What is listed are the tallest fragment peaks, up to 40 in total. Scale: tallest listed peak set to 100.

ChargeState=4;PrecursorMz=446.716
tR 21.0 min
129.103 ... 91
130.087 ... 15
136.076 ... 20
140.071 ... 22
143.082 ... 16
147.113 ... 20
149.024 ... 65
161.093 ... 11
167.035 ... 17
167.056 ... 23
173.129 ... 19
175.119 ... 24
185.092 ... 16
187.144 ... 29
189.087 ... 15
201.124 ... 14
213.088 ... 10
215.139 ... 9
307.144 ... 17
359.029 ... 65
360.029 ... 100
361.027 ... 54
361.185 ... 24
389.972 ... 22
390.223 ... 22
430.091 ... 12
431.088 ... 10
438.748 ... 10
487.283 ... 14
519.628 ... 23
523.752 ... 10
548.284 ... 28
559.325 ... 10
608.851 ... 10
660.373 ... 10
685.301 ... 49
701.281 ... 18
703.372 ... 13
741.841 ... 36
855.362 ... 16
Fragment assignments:
y1 +K 147.113
y2 +C[Carbamidomethyl] 307.144
y5 +PC[Carbamidomethyl]H 701.281
y7 +PG 855.362
y11 2+ 685.301
y12 2+ +L 741.841
b2 +LS 201.124
y1-H2O 129.103
y1-NH3 130.087
a2 173.129
Candidates:
1. LSTLTRPC[Carbamidomethyl]PGPC[Carbamidomethyl]HC[Carbamidomethyl]K: very strong, 99%
Modifications: carbamidomethylation on C8, carbamidomethylation on C12 and carbamidomethylation on C14
Formula: C73H122N24O22S3
Cleavages seen: 7 of 14
Protein's organism: Homo sapiens
Neutral mass: 1782.835 Da
Order not fixed by the main ion series: L1-S2, T5-C8, P9-G10, P11-H13

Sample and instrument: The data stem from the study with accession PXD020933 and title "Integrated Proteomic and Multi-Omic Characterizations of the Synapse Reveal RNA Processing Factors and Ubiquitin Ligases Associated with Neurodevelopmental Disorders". The study covers Homo sapiens and Mus musculus. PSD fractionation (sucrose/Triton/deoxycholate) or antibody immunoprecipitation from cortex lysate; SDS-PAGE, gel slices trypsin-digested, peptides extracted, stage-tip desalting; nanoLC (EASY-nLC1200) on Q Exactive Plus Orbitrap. Digestion protease: trypsin. The peptide ions were fragmented by HCD.